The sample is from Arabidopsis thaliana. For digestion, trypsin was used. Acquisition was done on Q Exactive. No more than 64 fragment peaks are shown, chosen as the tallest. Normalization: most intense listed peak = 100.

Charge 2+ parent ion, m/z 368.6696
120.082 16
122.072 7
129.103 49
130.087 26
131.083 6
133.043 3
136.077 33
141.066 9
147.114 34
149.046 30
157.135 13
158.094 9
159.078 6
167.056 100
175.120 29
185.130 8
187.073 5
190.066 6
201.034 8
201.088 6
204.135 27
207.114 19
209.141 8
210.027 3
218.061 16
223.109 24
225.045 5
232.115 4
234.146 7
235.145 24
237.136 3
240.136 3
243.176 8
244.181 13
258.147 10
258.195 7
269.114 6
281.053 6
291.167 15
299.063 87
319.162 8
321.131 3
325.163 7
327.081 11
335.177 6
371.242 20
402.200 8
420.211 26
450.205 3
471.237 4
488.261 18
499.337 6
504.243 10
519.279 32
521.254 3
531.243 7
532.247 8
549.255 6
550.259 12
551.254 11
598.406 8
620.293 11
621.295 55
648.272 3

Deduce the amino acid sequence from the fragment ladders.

A precursor at m/z 368.6696 with charge 2+ means a neutral mass of 735.325 Da.

With water plus a proton (19.018) as the starting point, the y ladder from the C-terminus reads:
y1 147.114: +128.096 = K
y2 204.135: +57.021 = G
y3 319.162: +115.027 = D
y4 420.211: +101.049 = T
y5 519.279: +99.068 = V
Spacing between the final y ion and MH+: 217.05 = a gap that may be C(+57.02) + G (this step gives no order)

Partial sequence: <217.05>VTDGK.

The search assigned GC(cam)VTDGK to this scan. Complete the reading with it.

Gap 217.05 -> GC(cam) (217.052)
The peptide's calculated mass is 735.322 Da.

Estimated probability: 0.99
Ions assigned: 129.103 is y1-H2O | 130.087 is y1-NH3 | 133.043 is immonium C(cam) | 147.114 is y1 | 190.066 is a2 | 204.135 is y2 | 218.061 is b2 | 319.162 is y3 | 402.200 is y4-H2O | 420.211 is y4 | 519.279 is y5